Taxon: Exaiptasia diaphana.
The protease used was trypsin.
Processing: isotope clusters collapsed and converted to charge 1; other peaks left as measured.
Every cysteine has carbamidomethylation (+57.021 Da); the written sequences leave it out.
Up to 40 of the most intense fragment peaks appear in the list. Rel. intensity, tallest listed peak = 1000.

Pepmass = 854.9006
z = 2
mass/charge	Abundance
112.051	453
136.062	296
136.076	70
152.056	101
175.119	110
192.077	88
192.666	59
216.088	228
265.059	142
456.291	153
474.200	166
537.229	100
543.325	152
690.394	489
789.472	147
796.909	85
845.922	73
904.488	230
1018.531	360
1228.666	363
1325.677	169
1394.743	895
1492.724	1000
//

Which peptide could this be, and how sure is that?
DTPS[Phospho]PLNDVFSPIAR
Reliability: 85%
Close rivals: DT[Phospho]PSPLNDVFSPIAR, probability 15%
Localization is not certain.

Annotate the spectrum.
y1 (175.119), int. PS[Phospho] (265.059), y4 (456.291), y5 (543.325), y6 (690.394), y8 (904.488), y9 (1018.531), y11 (1228.666), y13-H3PO4 (1394.743), y13 (1492.724)